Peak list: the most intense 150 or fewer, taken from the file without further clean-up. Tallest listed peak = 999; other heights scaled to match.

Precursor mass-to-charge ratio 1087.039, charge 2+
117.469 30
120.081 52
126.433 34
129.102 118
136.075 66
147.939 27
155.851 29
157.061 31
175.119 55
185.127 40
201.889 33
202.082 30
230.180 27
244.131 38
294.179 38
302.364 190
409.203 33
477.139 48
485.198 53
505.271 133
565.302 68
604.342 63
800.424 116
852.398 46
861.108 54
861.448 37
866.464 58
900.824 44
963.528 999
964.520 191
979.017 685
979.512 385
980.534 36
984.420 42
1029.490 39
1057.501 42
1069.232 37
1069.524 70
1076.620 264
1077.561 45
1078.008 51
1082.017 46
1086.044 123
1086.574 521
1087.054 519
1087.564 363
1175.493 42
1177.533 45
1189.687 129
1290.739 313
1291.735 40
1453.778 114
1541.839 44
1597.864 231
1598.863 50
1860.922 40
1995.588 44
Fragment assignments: 175.119 [y1] | 505.271 [y5] | 604.342 [y6] | 866.464 [y8] | 963.528 [y9] | 1076.620 [y10] | 1189.687 [y11] | 1290.739 [y12] | 1453.778 [y13] | 1597.864 [y15] | 202.082 [b2] | 477.139 [b4] | 1078.008 [p-H2O 2+] | 136.075 [Y immonium] | 1291.735 [y12 M+1] | 1598.863 [y15 M+1]
Top candidate: NSDC[Carbamidomethyl]VGSYTLIPYVVTATGR - 0.90
Mods: carbamidomethylation on C4
Share of listed intensity explained: 37%
Cleavages seen: 12 of 19
From protein: Mitogen-activated protein kinase kinase kinase 6 (MAP3K6, O95382)
Protein positions: 167-186
Precursor neutral mass: 2172.063 Da
Order taken from the database: N1-S2, D3-C4, G6-S7, Y13-V14, T16-G19

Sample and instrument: Sample organism: Homo sapiens. The sample: material: cultured breast cancer cells. Proteolytic enzyme: trypsin. Dissociation method: HCD.